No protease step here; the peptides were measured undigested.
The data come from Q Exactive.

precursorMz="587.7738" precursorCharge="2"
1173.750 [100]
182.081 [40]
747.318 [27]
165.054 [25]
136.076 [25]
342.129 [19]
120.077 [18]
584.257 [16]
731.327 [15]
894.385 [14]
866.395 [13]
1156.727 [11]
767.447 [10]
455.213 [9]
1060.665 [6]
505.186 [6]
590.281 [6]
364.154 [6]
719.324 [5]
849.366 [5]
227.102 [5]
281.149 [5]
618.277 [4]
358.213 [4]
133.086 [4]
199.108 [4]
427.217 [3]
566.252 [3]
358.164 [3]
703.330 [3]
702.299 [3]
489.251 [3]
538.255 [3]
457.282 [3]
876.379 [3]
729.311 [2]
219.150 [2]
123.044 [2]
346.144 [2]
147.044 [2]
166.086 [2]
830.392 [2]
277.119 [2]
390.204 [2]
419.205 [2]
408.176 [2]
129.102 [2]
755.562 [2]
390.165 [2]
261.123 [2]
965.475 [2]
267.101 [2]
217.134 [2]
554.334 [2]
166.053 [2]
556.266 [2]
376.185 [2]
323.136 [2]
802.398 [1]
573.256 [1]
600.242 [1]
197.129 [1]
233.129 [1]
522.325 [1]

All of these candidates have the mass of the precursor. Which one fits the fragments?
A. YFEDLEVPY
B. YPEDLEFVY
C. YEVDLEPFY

Choice B, YPEDLEFVY.

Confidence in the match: confident, 99%
Marked peaks: 136.076 -> Imm-Y, 182.081 -> y1, 233.129 -> a2, 261.123 -> b2, 281.149 -> y2, 342.129 -> int PED, 376.185 -> int EFV, 390.165 -> b3, 390.204 -> int LEF, 455.213 -> int PEDL, 584.257 -> int PEDLE, 590.281 -> a5, 618.277 -> b5, 719.324 -> a6, 729.311 -> b6-H2O, 731.327 -> int PEDLEF, 747.318 -> b6, 866.395 -> a7, 876.379 -> b7-H2O, 894.385 -> b7
Looks chimeric with: VPFLPVNPEY (2+, m/z 587.81): 197.129 -> b2, 408.176 -> y3, 457.282 -> b4, 554.334 -> b5, 767.447 -> b7